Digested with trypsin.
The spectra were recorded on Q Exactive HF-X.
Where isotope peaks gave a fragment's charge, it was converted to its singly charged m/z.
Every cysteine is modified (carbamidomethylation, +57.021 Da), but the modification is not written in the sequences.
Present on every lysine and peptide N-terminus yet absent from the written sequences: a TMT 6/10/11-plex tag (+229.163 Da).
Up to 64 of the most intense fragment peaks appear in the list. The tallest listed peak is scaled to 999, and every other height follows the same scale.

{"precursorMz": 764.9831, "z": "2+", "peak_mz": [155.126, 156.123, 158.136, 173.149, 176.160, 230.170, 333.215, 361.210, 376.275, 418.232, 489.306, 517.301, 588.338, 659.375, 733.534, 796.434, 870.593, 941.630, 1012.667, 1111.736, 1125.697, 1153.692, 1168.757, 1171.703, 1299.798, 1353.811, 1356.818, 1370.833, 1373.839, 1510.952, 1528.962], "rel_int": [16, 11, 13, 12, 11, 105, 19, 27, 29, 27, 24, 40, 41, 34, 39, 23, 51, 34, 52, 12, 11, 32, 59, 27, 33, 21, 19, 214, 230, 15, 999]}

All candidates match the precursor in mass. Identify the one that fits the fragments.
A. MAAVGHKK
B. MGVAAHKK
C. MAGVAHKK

It's B: MGVAAHKK. b and y ions with a match: 8 for A, 14 for B and 10 for C.

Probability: 99%
Peak labels: tag ion (230.170); a1 (333.215); b1 (361.210); y1 (376.275); b2 (418.232); a3 (489.306); b3 (517.301); b4 (588.338); b5 (659.375); y2 (733.534); b6 (796.434); y3 (870.593); y4 (941.630); y5 (1012.667); y6 (1111.736); a7 (1125.697); b7 (1153.692); y7 (1168.757); parent (1528.962)